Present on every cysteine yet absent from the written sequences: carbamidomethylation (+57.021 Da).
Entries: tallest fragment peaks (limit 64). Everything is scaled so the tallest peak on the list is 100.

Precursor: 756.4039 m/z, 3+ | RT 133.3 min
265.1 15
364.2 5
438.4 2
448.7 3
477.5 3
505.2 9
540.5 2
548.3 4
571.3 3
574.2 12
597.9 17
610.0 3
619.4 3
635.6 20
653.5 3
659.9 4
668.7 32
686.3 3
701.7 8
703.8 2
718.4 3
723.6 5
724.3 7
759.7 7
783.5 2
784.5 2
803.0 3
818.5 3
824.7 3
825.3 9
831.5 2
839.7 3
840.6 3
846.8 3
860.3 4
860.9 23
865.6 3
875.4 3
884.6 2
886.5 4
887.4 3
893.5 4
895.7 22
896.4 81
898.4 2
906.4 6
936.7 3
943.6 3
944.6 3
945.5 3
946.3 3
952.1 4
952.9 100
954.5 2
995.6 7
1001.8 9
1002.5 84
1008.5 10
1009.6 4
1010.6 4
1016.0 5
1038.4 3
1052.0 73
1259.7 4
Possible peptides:
  DPCVVPRAIPIVEAMAALVVM(+15.99): near certain, 99%
From protein: Chorismate synthase (SPCC1223.14, O74413)
Position in protein: 355-375
Protein's organism: Schizosaccharomyces pombe
Measured neutral mass: 2266.190 Da
Fragment matches: b18++ (952.9) | b19++ (1002.5) | b17++ (896.4) | b20++ (1052.0) | b16++ (860.9) | y2 (265.1) | b9 (1008.5) | b15++ (825.3) | b9++ (505.2) | y3 (364.2) | b9 iso1 (1009.6) | y5 (548.3) | y12 (1259.7) | b11++ (610.0) | y4 (477.5) | y6 (619.4) | b5 (571.3) | y17++ (898.4)

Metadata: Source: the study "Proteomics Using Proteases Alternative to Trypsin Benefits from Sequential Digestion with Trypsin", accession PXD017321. The sample is from Schizosaccharomyces pombe OY26. Recorded for this sample: strain: oy26; material: whole cell lysate; extract: in-gel digest with AspN. The digestion used Asp-N. Data were collected with CID fragmentation on LTQ Orbitrap Elite. MS2 resolution: low (0.5 m/z tolerance).